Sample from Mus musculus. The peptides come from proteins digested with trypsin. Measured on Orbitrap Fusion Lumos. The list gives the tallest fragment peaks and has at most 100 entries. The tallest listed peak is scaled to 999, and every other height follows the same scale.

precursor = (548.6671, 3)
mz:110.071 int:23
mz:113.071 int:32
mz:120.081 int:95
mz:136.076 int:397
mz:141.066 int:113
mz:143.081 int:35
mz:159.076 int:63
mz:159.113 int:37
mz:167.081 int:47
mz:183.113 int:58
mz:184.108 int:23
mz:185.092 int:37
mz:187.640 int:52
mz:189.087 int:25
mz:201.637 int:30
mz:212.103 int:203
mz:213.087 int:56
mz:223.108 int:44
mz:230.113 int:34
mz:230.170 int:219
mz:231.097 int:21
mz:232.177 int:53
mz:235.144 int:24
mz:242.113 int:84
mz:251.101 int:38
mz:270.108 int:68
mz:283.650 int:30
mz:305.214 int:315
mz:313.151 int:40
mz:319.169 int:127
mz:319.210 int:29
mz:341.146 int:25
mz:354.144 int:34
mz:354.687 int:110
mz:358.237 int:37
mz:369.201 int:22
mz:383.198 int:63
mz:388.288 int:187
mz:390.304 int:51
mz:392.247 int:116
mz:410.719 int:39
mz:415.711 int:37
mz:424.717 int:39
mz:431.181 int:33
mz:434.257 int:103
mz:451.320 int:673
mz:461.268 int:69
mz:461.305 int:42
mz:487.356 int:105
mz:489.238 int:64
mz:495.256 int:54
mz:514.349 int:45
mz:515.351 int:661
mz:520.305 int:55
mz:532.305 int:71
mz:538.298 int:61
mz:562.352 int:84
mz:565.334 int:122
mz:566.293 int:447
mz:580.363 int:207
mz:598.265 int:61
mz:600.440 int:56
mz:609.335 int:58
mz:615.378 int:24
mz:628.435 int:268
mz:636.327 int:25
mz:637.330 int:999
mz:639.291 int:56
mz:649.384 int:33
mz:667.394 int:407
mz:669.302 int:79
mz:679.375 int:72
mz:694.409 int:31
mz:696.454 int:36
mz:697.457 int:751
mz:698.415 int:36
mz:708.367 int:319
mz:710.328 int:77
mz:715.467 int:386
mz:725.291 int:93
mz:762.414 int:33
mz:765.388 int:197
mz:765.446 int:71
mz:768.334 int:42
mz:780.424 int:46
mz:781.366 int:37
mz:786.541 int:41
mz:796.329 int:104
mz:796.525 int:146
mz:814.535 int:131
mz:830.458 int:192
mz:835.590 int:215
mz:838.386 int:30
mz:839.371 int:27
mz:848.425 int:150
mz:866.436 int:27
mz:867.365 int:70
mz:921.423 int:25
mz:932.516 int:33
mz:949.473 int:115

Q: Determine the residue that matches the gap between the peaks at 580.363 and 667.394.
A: Taking the difference yields 87.031, in agreement with serine (S), residue mass 87.032.

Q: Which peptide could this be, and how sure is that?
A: [TMTpro]-PLISVYSEK[TMTpro] (near certain)

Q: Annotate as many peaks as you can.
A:
- y1+, 451.320
- y2+, 580.363
- y3+, 667.394
- y4+, 830.458
- b2+, 515.351
- b3+, 628.435
- b4+, 715.467
- b5+, 814.535
- y2-H2O+, 562.352
- y3-H2O+, 649.384
- b4-H2O+, 697.457
- b5-H2O+, 796.525
- a2+, 487.356
- a3+, 600.440
- a5+, 786.541
- Imm-Y, 136.076
- intact tag, 305.214

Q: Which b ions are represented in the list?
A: b2, b3, b4 and b5.

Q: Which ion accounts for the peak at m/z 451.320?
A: Peak m/z 451.320 -> y1+: the last residue (K), charge 1+.